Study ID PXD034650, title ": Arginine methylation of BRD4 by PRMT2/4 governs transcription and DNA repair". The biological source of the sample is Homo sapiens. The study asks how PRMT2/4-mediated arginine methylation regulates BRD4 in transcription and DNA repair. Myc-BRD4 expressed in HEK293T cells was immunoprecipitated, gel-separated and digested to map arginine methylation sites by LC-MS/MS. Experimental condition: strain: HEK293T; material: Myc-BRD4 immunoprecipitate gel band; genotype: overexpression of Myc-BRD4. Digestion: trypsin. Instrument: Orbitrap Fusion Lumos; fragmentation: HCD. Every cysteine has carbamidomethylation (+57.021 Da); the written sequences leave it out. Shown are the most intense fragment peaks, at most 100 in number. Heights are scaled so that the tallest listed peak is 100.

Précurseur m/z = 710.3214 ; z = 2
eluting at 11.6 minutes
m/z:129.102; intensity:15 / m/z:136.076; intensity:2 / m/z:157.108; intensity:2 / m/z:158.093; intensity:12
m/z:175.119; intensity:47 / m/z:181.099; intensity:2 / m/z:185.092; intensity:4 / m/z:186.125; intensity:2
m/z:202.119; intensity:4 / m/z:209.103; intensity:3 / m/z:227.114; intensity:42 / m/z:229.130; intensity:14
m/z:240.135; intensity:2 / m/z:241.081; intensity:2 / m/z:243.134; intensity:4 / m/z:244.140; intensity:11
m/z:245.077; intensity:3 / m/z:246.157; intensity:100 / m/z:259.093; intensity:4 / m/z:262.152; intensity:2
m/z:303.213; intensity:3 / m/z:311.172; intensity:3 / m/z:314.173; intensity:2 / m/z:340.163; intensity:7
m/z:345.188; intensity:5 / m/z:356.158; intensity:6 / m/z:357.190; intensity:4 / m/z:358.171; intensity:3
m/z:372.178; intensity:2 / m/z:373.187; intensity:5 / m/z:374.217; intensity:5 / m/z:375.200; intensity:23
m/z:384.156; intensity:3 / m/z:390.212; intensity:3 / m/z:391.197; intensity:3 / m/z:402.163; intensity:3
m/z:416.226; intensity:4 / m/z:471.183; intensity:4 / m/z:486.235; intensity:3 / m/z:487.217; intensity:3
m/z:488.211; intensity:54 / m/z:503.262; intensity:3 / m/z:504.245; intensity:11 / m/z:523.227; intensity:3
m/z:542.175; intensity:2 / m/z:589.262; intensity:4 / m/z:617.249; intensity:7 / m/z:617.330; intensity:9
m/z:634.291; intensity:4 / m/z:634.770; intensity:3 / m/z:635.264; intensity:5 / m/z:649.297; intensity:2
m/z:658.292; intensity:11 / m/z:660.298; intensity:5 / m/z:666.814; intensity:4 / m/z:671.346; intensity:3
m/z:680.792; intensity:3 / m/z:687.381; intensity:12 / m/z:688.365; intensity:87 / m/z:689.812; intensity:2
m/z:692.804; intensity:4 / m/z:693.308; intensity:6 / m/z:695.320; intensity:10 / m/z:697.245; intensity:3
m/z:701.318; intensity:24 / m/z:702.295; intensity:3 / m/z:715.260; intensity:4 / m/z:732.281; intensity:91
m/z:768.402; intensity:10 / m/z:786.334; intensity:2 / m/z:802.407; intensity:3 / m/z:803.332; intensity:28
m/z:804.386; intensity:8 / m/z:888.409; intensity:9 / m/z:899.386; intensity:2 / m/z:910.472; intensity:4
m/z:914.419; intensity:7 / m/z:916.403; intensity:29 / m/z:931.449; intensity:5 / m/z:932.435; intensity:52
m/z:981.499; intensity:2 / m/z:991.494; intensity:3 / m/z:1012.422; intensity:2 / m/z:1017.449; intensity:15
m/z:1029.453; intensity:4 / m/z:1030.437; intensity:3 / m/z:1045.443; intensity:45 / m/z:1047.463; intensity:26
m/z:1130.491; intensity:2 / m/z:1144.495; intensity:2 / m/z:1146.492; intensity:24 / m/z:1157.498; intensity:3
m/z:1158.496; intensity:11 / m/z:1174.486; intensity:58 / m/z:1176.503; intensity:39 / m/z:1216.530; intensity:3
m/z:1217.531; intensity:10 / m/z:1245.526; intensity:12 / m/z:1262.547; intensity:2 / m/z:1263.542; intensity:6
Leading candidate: SREDEDALEQ(+0.98)AR 99%
Chemical formula: C55H90N18O26
Intensity explained: 80%
Bonds covered: 10 of 11
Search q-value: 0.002
Fragment assignments: 175.119 [y1], 246.157 [y2], 375.200 [y3], 504.245 [y4], 617.330 [y5], 688.365 [y6], 932.435 [y8], 1047.463 [y9], 1176.503 [y10], 244.140 [b2], 373.187 [b3], 488.211 [b4], 617.249 [b5], 732.281 [b6], 402.163 [b7^2], 916.403 [b8], 1045.443 [b9], 523.227 [b9^2], 1174.486 [b10], 1245.526 [b11], 157.108 [y1-18], 158.093 [y1-17], 229.130 [y2-17], 357.190 [y3-18], 358.171 [y3-17], 486.235 [y4-18], 487.217 [y4-17], 914.419 [y8-18], 1029.453 [y9-18], 1030.437 [y9-17], 1158.496 [y10-18], 658.292 [y11-17^2], 227.114 [b2-17], 356.158 [b3-17], 471.183 [b4-17], 715.260 [b6-17], 345.188 [a3], 589.262 [a5], 888.409 [a8], 1017.449 [a9], 1146.492 [a10], 1217.531 [a11], 701.318 [precursor-18^2], 241.081 [internal-EQ(+0.98)-18], 243.134 [internal-LE], 245.077 [internal-ED], 259.093 [internal-EQ(+0.98)], 314.173 [internal-ALE], 372.178 [internal-LEQ(+0.98)]